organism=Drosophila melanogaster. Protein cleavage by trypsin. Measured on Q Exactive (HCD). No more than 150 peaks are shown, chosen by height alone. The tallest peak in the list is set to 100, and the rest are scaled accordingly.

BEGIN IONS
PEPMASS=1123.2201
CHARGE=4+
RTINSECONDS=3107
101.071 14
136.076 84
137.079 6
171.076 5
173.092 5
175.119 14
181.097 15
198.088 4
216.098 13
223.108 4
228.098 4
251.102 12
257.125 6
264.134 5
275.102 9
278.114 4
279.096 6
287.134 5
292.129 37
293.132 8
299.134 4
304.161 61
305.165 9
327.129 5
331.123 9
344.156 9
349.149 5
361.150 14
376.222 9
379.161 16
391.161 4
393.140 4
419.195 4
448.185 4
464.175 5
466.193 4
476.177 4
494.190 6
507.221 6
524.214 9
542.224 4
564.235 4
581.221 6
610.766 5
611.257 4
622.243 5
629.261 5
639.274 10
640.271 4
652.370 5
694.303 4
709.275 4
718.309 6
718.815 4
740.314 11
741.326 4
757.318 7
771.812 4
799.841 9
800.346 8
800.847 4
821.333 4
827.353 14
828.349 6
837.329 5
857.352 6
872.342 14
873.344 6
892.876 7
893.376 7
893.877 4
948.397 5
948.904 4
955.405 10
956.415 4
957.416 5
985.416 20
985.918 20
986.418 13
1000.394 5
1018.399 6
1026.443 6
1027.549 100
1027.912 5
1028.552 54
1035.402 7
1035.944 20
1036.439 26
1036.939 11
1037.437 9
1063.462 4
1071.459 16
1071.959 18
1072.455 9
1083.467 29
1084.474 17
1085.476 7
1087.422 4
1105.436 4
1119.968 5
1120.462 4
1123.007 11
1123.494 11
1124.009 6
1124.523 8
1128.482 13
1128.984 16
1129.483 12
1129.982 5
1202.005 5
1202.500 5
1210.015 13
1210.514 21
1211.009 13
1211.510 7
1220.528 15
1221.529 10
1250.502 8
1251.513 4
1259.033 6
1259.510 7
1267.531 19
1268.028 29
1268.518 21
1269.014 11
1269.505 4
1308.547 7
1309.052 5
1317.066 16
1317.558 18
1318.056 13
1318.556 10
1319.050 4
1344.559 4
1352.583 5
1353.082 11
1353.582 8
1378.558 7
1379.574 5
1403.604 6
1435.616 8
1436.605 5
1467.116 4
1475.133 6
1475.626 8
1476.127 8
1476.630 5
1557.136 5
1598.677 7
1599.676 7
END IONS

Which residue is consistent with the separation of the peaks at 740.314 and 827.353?
The interval measures 87.039 and matches serine (S), residue mass 87.032.

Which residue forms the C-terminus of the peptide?
Residue: arginine (R).

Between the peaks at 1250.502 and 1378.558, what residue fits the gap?
Spacing 128.056 -> glutamine (Q), residue mass 128.059.

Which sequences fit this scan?
- YQSYSQDYSQQYGSTAVDYNATGQADYSQHGAQSTGYDER | very high

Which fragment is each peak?
175.119 y1; 304.161 y2; 419.195 y3; 639.274 y5; 740.314 y6; 827.353 y7; 955.405 y8; 1026.443 y9; 1083.467 y10; 1220.528 y11; 610.766 y11²⁺; 1435.616 y13; 718.309 y13²⁺; 1598.677 y14; 799.841 y14²⁺; 857.352 y15²⁺; 892.876 y16²⁺; 985.416 y18²⁺; 1035.944 y19²⁺; 1071.459 y20²⁺; 1128.482 y21²⁺; 1210.015 y22²⁺; 1267.531 y23²⁺; 1317.066 y24²⁺; 1352.583 y25²⁺; 1475.133 y28²⁺; 292.129 b2; 379.161 b3; 542.224 b4; 629.261 b5; 757.318 b6; 872.342 b7; 1035.402 b8; 1250.502 b10; 1378.558 b11; 287.134 y2-NH3; 564.235 y4-H2O; 622.243 y5-NH3; 948.397 y17-NH3²⁺; 1119.968 y21-NH3²⁺; 1259.033 y23-NH3²⁺; 1308.547 y24-NH3²⁺; 275.102 b2-NH3; 361.150 b3-H2O; 524.214 b4-H2O; 611.257 b5-H2O; 264.134 a2; 173.092 int(TA); 198.088 int(QS-H2O); 216.098 int(QS); 223.108 int(SY-CO); 251.102 int(SY); 257.125 int(QQ); 278.114 int(YN); 279.096 int(DY); 331.123 int(SQD); 344.156 int(SQQ); 349.149 int(QYG); 393.140 int(DYN); 464.175 int(DYNA); 466.193 int(QSYS); 494.190 int(YSQD); 507.221 int(YSQQ); 101.071 immonium Q; 136.076 immonium Y; 137.079 immonium Y iso1; 293.132 b2 iso1; 305.165 y2 iso1; 718.815 y13²⁺ iso1; 800.346 y14²⁺ iso1; 800.847 y14²⁺ iso2; 873.344 b7 iso1; 893.376 y16²⁺ iso1; 893.877 y16²⁺ iso2; 948.904 y17-NH3²⁺ iso1; 956.415 y8 iso1; 985.918 y18²⁺ iso1; 986.418 y18²⁺ iso2; 1036.439 y19²⁺ iso1; 1036.939 y19²⁺ iso2; 1037.437 y19²⁺ iso3; 1071.959 y20²⁺ iso1; 1072.455 y20²⁺ iso2; 1084.474 y10 iso1; 1085.476 y10 iso2; 1120.462 y21-NH3²⁺ iso1; 1128.984 y21²⁺ iso1; 1129.483 y21²⁺ iso2; 1129.982 y21²⁺ iso3; 1210.514 y22²⁺ iso1; 1211.009 y22²⁺ iso2; 1211.510 y22²⁺ iso3; 1221.529 y11 iso1; 1251.513 b10 iso1; 1268.028 y23²⁺ iso1; 1309.052 y24-NH3²⁺ iso1; 1317.558 y24²⁺ iso1; 1318.056 y24²⁺ iso2; 1318.556 y24²⁺ iso3; 1353.082 y25²⁺ iso1; 1353.582 y25²⁺ iso2; 1379.574 b11 iso1; 1475.626 y28²⁺ iso1; 1476.127 y28²⁺ iso2; 1476.630 y28²⁺ iso3; 1599.676 y14 iso1

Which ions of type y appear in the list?
y1, y2, y3, y5, y6, y7, y8, y9, y10, y11, y13, y14, y15, y16, y18, y19, y20, y21, y22, y23, y24, y25 and y28.

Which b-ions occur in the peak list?
b2, b3, b4, b5, b6, b7, b8, b10 and b11.

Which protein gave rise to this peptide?
RH13835p (Dmel\CG5746, Q8IGI0), residues 420 to 459 (not unique: other genes encoding it, 1).